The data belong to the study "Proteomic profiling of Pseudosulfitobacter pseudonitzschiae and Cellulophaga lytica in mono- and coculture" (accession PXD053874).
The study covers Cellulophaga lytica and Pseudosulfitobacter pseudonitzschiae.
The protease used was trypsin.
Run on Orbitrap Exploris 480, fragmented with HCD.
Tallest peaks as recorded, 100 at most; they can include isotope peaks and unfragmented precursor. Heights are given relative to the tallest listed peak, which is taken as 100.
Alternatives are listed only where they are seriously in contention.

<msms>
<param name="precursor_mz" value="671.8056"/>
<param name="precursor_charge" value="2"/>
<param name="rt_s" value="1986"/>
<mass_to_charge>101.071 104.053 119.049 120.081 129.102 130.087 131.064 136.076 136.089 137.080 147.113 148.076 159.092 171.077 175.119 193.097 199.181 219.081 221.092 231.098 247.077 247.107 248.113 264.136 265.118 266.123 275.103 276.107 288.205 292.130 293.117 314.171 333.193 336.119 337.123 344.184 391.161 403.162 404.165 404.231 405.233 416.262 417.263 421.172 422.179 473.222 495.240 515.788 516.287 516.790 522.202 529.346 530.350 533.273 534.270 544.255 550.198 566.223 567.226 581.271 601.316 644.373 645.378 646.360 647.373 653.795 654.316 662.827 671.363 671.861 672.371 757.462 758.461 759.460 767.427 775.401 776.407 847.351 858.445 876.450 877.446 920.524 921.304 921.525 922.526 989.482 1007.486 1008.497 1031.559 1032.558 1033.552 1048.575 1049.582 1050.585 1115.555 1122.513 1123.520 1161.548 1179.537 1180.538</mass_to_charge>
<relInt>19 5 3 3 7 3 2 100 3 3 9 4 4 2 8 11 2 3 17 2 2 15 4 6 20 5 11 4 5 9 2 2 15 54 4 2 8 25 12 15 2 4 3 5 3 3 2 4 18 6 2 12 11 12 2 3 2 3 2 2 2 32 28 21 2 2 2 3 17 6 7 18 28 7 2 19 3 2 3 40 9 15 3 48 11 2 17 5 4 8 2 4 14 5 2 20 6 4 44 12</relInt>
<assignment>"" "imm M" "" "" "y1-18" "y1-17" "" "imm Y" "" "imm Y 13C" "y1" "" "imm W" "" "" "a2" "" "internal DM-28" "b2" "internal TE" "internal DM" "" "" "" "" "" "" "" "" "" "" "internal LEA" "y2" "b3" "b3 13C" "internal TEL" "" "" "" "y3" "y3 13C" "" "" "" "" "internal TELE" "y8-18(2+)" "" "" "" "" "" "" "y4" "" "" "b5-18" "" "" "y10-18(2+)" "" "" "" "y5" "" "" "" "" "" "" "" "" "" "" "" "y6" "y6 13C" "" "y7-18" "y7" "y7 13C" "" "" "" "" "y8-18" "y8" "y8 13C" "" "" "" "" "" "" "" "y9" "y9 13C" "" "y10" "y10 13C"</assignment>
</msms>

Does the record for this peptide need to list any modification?
None.

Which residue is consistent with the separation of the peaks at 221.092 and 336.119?
Gap: 115.027 | Match: aspartate (D) | Residue mass: 115.027

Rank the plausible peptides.
#1 YGDMTELEAWK (confident, 99%)
Probable co-eluting peptide: EYQYIDLQLR (2+), giving y1 = 175.119 | y2 = 288.205 | y3 = 416.262 | b3 = 421.172 | y4 = 529.346 | y5 = 644.373 | y6 = 757.462 | y7 = 920.524 | y8 = 1048.575